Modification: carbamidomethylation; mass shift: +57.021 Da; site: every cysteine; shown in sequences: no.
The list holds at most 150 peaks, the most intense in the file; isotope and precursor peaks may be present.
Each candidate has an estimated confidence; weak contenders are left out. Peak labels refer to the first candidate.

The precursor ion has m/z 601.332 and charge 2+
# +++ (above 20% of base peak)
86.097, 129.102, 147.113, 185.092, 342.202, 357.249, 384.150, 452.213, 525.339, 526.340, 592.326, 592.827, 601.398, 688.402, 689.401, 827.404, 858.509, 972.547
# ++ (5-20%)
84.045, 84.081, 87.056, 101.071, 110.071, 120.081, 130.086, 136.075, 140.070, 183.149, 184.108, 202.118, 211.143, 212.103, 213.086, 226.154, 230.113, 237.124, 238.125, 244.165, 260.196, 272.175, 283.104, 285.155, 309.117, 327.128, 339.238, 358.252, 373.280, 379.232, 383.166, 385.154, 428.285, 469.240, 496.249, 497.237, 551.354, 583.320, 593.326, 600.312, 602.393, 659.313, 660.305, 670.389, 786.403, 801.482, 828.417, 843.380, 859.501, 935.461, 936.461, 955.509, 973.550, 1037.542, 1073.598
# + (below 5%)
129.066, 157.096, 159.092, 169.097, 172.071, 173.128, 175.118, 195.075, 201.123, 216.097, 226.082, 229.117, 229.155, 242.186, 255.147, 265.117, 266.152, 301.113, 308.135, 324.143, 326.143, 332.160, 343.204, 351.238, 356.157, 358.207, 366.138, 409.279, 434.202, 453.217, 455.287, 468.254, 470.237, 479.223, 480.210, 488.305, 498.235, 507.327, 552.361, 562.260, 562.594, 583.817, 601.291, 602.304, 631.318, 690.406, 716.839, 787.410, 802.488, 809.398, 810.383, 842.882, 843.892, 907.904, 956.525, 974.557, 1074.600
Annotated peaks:
- immonium Q-NH3, 84.045
- immonium K-NH3, 84.081
- immonium L/I, 86.097
- immonium N, 87.056
- a1, 101.071
- y1-H2O, 129.102
- y1-NH3, 130.086
- immonium Y, 136.075
- y1, 147.113
- int PA, 169.097
- int NG, 172.071
- int PL-CO, 183.149
- a2, 202.118
- int PL, 211.143
- b2-H2O, 212.103
- b2-NH3, 213.086
- int TN, 216.097
- b2, 230.113
- y2-H2O, 242.186
- y2, 260.196
- int NGL, 285.155
- b3-H2O, 326.143
- b3-NH3, 327.128
- int YPA, 332.160
- y3-H2O, 339.238
- y3, 357.249
- y3 13C, 358.252
- int PAPL, 379.232
- b4-H2O, 383.166
- b4-NH3, 384.150
- b4-NH3 13C, 385.154
- y4, 428.285
- b5-H2O, 496.249
- b5-NH3, 497.237
- b5-NH3 13C, 498.235
- y5, 525.339
- y5 13C, 526.340
- prec-H2O^2+, 592.326
- prec-H2O^2+ 13C, 592.827
- prec-H2O^2+ 13C2, 593.326
- b6-H2O, 659.313
- y6, 688.402
- y6 13C, 689.401
- y6 13C2, 690.406
- y7, 801.482
- y7 13C, 802.488
- b8-H2O, 827.404
- y8, 858.509
- y9, 972.547
- y9 13C, 973.550
- y9 13C2, 974.557
- b10-H2O, 1037.542
- y10, 1073.598
- y10 13C, 1074.600
Possible sequences:
1. QTNGLYPAPLK | secure, 99%
Modified residues: none | Elemental formula: C55H88N14O16 | Theoretical neutral mass: 1200.6503 Da | Order not shown by the fragments: none

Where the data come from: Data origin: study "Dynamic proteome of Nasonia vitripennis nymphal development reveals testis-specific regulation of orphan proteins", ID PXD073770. The sample is from Nasonia vitripennis. Proteins were cut into peptides with trypsin. Instrument of acquisition: Q Exactive HF.